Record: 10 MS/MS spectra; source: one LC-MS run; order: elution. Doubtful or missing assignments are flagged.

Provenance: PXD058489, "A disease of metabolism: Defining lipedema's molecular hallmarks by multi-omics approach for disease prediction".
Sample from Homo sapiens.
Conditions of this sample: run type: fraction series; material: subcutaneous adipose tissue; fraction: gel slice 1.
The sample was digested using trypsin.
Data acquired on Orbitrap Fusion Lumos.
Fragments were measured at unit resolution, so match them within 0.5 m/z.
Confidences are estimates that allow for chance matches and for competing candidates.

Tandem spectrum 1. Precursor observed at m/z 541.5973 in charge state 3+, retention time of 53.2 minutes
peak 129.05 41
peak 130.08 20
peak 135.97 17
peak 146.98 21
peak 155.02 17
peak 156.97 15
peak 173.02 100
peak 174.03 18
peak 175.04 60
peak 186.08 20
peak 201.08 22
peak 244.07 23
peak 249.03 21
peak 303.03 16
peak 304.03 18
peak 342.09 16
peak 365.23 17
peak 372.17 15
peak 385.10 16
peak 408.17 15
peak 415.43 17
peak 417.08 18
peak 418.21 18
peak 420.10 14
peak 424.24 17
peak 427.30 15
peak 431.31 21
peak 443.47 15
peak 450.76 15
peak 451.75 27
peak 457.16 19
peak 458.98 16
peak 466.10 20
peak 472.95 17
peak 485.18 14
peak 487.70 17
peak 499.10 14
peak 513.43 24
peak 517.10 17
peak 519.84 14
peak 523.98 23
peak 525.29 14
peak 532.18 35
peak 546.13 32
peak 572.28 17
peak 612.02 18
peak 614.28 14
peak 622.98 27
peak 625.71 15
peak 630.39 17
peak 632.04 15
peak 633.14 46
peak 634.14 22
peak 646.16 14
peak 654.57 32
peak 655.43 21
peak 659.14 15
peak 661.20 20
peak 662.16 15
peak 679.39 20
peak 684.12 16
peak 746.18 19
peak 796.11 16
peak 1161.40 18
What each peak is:
mz,ion
175.04,y_1 +R
304.03,y_2 +E
532.18,y_4 +EV
661.20,y_5 +E
517.10,y_8++ +ENK
1161.40,y_9 +E
654.57,y_10++ +M[+15.9949]
201.08,b_2 +SL
417.08,b_7++
546.13,b_9++ +KE
156.97,y_1-H2O
385.10,y_3-H2O
408.17,b_7-H2O++
173.02,a_2
572.28,b_5-H2O or y_9-H2O++
Best candidate: SLIM[+15.9949]EENKEEVER selected as M+1
P(correct): 0.99
Theoretical neutral mass: 1620.7665 Da; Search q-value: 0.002

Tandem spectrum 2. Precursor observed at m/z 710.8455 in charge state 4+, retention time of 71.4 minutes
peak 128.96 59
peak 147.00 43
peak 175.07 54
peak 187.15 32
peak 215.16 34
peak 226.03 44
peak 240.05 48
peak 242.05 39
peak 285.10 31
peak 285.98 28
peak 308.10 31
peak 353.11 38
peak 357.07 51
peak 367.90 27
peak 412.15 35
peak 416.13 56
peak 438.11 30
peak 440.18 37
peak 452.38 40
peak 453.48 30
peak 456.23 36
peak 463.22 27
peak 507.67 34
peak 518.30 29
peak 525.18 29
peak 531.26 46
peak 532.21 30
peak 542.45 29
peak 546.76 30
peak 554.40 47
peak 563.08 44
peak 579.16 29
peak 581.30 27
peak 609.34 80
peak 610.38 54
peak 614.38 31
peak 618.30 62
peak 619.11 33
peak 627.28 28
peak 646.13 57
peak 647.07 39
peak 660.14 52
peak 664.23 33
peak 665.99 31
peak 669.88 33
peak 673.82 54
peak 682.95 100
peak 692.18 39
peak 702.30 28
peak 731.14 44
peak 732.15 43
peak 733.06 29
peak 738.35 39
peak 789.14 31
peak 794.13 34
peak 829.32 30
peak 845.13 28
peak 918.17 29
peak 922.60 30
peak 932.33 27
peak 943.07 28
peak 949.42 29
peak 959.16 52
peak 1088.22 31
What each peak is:
mz,ion
175.07,y_1 +R
416.13,y_3 +LQ
531.26,y_4 +D
660.14,y_5 +E
731.14,y_6 +A
845.13,y_7 +N
959.16,y_8 +N
1088.22,y_9 +E
128.96,b_2++ +QK
682.95,b_12++
285.10,y_2-H2O
525.18,b_5-H2O
932.33,b_16-H2O++
Best candidate: QKGTQLHEAN[+0.9840]QQLQFENNAEDLQR
P(correct): 0.40
Alternative assignments: QKGTQLHEANQ[+0.9840]QLQFENNAEDLQR 0.20; QKGTQLHEANQQ[+0.9840]LQFENNAEDLQR 0.10; QKGTQLHEANQQLQFENN[+0.9840]AEDLQR 0.05

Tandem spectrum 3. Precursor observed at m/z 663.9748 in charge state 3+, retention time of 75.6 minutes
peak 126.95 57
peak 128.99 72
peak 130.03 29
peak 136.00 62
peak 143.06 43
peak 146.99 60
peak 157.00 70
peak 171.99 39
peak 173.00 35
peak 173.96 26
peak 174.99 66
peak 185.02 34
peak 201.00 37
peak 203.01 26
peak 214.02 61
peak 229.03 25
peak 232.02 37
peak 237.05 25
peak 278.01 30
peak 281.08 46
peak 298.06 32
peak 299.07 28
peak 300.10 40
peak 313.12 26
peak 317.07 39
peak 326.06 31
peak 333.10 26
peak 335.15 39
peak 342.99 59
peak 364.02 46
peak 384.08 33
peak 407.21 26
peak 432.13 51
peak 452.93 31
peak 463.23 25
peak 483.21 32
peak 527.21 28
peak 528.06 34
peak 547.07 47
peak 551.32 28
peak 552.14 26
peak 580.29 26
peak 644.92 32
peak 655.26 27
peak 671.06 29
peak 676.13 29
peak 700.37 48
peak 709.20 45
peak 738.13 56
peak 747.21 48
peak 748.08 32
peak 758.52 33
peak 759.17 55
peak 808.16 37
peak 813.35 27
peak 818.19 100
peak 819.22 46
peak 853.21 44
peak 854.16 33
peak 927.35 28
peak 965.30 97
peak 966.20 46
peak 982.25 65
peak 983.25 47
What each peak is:
mz,ion
146.99,y_1 +K
333.10,y_3 +GE
384.08,y_11+++
644.92,y_20+++
927.35,b_11
655.26,b_15++
747.21,b_17++ +GQ
136.00,Y immonium
Best candidate: GDPGSQGSPGSRGAPGQYGEK selected as M+1
P(correct): 0.50

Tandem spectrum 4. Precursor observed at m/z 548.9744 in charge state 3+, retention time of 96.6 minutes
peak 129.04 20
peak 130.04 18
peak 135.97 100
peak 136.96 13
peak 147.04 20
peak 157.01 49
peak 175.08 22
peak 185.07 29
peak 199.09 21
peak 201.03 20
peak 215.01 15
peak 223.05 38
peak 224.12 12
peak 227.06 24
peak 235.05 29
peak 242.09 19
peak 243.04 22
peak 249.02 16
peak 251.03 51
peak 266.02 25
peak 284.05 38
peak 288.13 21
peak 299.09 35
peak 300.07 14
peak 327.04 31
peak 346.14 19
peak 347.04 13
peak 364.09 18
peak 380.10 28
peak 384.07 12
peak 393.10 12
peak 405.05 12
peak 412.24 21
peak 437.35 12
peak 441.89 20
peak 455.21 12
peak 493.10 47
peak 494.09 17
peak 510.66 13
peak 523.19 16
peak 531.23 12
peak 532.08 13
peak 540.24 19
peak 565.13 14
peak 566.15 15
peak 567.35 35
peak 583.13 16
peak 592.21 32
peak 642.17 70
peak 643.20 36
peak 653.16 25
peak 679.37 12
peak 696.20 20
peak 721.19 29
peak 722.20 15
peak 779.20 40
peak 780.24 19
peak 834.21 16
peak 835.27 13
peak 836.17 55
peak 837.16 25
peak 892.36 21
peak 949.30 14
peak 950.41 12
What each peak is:
mz,ion
147.04,y_1 +K
284.05,y_2 +H
455.21,y_3 +K[+43.0058]
583.13,y_4 +Q
696.20,y_5 +L
405.05,y_6++ +L
251.03,b_2 +HL
364.09,b_3 +L
493.10,b_4 +E
592.21,b_5 +V
721.19,b_6 +E
836.17,b_7 +D
949.30,b_8 +L
266.02,y_2-H2O
566.15,y_4-NH3
223.05,a_2
494.09,b_4 isotope
722.20,b_6 isotope
837.16,b_7 isotope
Best candidate: HLLEVEDLLQK[+43.0058]HK
P(correct): 0.85
Theoretical neutral mass: 1643.8995 Da; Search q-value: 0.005

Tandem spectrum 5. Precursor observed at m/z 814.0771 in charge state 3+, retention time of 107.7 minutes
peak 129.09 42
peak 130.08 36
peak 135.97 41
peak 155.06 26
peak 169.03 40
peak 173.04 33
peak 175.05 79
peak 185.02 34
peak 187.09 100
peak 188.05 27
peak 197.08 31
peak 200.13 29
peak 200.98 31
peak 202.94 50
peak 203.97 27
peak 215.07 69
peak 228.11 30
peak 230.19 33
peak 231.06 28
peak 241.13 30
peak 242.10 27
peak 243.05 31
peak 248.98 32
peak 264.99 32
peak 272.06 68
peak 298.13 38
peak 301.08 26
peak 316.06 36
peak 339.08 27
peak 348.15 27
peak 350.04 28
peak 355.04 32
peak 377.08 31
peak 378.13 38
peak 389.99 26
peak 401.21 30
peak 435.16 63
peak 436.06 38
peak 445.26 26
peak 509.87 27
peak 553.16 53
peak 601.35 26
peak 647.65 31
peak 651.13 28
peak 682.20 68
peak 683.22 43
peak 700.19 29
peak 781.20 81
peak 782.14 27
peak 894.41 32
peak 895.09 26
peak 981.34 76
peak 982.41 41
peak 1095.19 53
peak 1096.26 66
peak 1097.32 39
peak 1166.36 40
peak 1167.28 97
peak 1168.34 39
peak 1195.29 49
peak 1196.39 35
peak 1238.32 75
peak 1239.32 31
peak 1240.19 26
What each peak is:
mz,ion
175.05,y_1 +R
272.06,y_2 +P
553.16,y_5 +SGH
682.20,y_6 +E
781.20,y_7 +V
894.41,y_8 +L
981.34,y_9 +S
1096.26,y_10 +N[+0.9840]
1167.28,y_11 +A
389.99,y_11+++
1238.32,y_12 +A
215.07,b_2 +TL
187.09,a_2
445.26,y_13-H2O+++ or b_4-H2O
782.14,y_7 isotope
982.41,y_9 isotope
1097.32,y_10 isotope
1168.34,y_11 isotope
1239.32,y_12 isotope
Best candidate: TLM[+15.9949]TQIDGVNLAAN[+0.9840]SLVESGHPR
P(correct): 0.75
Alternative assignments: TLM[+15.9949]TQIDGVN[+0.9840]LAANSLVESGHPR 0.10

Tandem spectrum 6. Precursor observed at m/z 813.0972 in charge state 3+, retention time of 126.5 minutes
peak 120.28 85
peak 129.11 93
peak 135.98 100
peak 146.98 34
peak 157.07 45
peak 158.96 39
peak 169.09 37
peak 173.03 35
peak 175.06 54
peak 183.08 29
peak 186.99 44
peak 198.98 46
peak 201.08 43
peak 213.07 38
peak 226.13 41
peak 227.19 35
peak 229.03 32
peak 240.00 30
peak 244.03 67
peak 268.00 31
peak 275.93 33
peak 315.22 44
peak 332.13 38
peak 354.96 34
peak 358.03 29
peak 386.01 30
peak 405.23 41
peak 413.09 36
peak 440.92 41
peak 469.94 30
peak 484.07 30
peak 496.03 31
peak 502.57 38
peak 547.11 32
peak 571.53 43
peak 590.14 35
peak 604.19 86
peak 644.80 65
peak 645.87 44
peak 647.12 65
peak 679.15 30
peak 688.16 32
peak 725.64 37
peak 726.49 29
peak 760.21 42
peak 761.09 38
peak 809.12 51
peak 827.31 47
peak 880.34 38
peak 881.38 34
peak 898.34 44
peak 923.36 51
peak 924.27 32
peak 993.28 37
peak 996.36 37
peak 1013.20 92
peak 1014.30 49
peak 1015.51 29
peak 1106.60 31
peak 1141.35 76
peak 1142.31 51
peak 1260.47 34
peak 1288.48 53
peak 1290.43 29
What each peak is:
mz,ion
146.98,y_1 +K
332.13,y_3 +NA
590.14,y_5 +SK[+43.0058]
647.12,y_6 +G
760.21,y_7 +L
923.36,y_8 +Y
827.31,b_7
898.34,b_8 +A
1141.35,b_10 +DQ
1288.48,b_11 +F
644.80,b_11++
183.08,b_3-H2O++
880.34,b_8-H2O
354.96,a_3
571.53,b_10++ or y_15+++
135.98,Y immonium
924.27,y_8 isotope
1142.31,b_10 isotope
Best candidate: RPELTETADQFILYLGSK[+43.0058]NAK
P(correct): 0.90
Theoretical neutral mass: 2436.2649 Da; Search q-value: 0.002

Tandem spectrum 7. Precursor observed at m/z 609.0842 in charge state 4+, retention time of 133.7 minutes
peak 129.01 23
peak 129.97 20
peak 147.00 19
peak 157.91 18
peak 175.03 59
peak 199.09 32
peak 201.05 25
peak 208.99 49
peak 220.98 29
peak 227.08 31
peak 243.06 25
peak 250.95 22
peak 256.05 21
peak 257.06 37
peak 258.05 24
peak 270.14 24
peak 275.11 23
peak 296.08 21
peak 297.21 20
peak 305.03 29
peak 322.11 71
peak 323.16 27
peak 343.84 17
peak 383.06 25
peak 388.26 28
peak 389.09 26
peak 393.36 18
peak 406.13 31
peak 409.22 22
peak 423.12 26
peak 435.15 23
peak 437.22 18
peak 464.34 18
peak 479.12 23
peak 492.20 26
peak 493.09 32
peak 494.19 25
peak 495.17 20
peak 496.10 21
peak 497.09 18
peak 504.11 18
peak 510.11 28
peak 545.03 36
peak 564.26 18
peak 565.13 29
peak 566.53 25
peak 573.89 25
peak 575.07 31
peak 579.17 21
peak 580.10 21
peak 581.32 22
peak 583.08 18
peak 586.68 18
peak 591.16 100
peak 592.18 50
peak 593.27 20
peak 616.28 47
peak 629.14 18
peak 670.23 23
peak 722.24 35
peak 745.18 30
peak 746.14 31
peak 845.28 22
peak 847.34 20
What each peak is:
mz,ion
147.00,y_1 +K
275.11,y_2 +Q
388.26,y_3 +L
616.28,y_5 +DL
745.18,y_6 +E
208.99,b_2 +AH
322.11,b_3 +L
435.15,b_4 +L
722.24,b_7 +SAE
129.01,y_1-H2O
257.06,y_2-H2O
Best candidate: AHLLSAEFGK[+43.0058]HLLEVEDLLQK
P(correct): 0.75

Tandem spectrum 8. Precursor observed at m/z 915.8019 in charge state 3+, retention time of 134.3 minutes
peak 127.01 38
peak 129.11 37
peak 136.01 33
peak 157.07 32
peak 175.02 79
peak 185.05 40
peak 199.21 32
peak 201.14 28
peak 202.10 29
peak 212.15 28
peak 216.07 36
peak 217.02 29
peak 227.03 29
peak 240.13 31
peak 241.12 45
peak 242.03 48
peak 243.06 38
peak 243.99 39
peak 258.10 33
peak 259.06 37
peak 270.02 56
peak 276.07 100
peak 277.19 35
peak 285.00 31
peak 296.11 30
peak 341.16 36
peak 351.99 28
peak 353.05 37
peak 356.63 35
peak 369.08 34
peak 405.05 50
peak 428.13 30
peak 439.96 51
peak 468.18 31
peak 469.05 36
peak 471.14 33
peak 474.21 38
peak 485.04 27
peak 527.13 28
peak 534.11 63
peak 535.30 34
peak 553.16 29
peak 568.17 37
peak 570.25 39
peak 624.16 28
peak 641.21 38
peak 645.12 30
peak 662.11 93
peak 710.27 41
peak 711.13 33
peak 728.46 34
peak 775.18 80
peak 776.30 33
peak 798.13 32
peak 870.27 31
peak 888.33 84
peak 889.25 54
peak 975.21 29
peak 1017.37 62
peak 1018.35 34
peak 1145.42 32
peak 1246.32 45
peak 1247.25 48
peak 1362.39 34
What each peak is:
mz,ion
175.02,y_1 +R
276.07,y_2 +T
405.05,y_3 +E
534.11,y_4 +E
662.11,y_5 +Q
775.18,y_6 +L
888.33,y_7 +L
1017.37,y_8 +E
1145.42,y_9 +Q
185.05,b_2 +LA
471.14,b_4 +K[+43.0058]D
570.25,b_5 +V
641.21,b_6 +A
645.12,y_5-NH3
227.03,b_4-H2O++
553.16,b_5-NH3
624.16,b_6-NH3
710.27,b_7-H2O
157.07,a_2 or y_1-H2O
776.30,y_6 isotope
889.25,y_7 isotope
1018.35,y_8 isotope
Best candidate: LAK[+43.0058]DVASLSSQLQDTQELLQEETR
P(correct): 0.85
Theoretical neutral mass: 2744.3828 Da; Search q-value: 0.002

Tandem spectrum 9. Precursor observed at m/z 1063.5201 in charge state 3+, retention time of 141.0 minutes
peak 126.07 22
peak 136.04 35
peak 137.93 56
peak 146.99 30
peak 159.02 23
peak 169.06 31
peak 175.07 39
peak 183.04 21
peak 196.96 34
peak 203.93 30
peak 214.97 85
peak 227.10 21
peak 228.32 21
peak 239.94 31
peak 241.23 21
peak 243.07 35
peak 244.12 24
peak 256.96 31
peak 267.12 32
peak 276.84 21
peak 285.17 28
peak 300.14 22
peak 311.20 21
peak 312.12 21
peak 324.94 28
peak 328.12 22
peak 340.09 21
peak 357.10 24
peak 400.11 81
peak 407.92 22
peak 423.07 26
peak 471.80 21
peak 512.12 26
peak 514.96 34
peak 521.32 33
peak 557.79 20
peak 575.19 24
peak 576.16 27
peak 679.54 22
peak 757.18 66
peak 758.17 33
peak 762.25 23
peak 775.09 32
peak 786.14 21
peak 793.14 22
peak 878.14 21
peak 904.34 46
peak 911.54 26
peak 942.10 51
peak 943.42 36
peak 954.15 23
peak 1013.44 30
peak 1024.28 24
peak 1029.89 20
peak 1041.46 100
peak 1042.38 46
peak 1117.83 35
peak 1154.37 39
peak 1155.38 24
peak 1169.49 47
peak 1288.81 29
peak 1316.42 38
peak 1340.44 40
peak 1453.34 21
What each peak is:
mz,ion
175.07,y_1 +R
575.19,y_4 +TWI
775.09,y_6 +AE
904.34,y_7 +E
1154.37,y_9 +LH
1340.44,y_11 +AD
1453.34,y_12 +L
285.17,b_2 +RQ
400.11,b_3 +N[+0.9840]
514.96,b_4 +D
757.18,b_6 +LE
942.10,b_8 +AN
471.80,b_8++
1169.49,b_10 +VQ
1316.42,b_11 +F
762.25,b_19+++
256.96,a_2
521.32,b_9++ or y_8++
1024.28,b_9-NH3 or y_8-NH3
1041.46,y_8 or b_9
136.04,Y immonium
159.02,W immonium
758.17,b_6 isotope
1155.38,y_9 isotope
Best candidate: RQN[+0.9840]DLEANVQFQQYLADLHEAETWIR
P(correct): 0.90
Alternative assignments: RQ[+0.9840]NDLEANVQFQQYLADLHEAETWIR 0.05
Theoretical neutral mass: 3187.5323 Da; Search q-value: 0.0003

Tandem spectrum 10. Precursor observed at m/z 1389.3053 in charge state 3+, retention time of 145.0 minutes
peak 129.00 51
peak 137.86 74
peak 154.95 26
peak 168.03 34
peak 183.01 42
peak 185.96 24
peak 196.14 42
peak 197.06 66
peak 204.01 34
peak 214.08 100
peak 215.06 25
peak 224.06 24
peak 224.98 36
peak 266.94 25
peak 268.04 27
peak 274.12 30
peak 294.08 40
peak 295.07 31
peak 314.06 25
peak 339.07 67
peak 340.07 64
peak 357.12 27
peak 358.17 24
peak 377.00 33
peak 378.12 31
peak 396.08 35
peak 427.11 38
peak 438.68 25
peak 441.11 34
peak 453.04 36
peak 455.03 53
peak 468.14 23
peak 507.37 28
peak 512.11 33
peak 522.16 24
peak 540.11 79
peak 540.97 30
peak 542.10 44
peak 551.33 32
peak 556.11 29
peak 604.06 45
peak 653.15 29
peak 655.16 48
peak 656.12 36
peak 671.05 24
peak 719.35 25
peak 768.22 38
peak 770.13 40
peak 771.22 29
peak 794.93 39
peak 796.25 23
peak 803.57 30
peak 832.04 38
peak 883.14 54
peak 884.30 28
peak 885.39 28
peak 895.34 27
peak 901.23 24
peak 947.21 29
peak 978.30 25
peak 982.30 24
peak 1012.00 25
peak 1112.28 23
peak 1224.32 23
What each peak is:
mz,ion
294.08,y_2 +M[+15.9949]K
441.11,y_3 +F
604.06,y_4 +Y
719.35,y_5 +D
832.04,y_6 +I
947.21,y_7 +D
357.12,b_3 +QID
901.23,b_9
129.00,y_1-H2O
224.06,b_2-H2O
214.08,a_2
Best candidate: QIDLSSADAAQEHEEVTVEGPLEDPSELEVDIDYFM[+15.9949]K selected as M+1
P(correct): 0.60